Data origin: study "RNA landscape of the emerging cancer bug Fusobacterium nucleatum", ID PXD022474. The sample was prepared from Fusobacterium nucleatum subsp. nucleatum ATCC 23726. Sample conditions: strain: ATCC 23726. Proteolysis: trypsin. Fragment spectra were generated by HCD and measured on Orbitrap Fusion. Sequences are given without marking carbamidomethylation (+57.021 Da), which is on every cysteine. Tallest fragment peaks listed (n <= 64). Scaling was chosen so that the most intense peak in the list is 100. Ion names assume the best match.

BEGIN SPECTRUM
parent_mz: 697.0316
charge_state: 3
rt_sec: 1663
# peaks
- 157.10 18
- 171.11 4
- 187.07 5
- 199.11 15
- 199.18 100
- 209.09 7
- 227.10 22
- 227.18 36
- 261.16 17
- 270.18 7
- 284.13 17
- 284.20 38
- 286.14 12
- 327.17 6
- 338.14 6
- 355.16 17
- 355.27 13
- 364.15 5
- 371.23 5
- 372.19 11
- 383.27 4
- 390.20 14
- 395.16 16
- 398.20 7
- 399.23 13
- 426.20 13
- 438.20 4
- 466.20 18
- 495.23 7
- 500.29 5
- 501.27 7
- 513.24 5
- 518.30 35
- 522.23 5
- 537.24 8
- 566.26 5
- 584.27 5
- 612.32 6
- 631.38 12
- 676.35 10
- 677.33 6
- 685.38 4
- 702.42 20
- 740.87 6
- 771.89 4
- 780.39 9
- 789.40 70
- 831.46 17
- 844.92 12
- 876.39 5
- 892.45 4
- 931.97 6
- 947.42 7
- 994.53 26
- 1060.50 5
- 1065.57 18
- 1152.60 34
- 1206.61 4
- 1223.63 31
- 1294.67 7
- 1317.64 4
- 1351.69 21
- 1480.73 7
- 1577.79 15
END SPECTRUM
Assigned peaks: 157.10 int. GV, 171.11 int. IG, 187.07 int. EG, 199.11 int. EP-CO, 199.18 a2, 209.09 int. EP-H2O, 227.10 int. EP, 227.18 b2, 261.16 y2, 270.18 int. IGV, 284.13 int. PEG, 284.20 b3, 286.14 int. GVE, 355.16 int. PEGA, 355.27 a4, 364.15 int. AYE, 371.23 int. IKE, 372.19 y3-H2O, 383.27 b4, 390.20 y3, 399.23 int. IGVE, 426.20 int. PEGAA, 500.29 y4-H2O, 501.27 y4-NH3, 518.30 y4, 612.32 y11^2, 631.38 y5, 676.35 y13^2, 702.42 y6, 740.87 y14^2, 780.39 y15-H2O^2, 789.40 y15^2, 831.46 y7, 844.92 y16-H2O^2, 931.97 y18^2, 994.53 y8, 1065.57 y9, 1152.60 y10, 1206.61 y11-NH3, 1223.63 y11, 1294.67 y12, 1351.69 y13, 1480.73 y14, 1577.79 y15
Candidate: IIGVEPEGAASAYEAIKENK (prob. 0.99)
Theoretical neutral mass: 2088.0739 Da | Mass error: -0.4 ppm | Share of listed intensity explained: 86% | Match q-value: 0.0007 | Precursor neutral mass: 2088.073 Da | Stretches of unproven order: N19-K20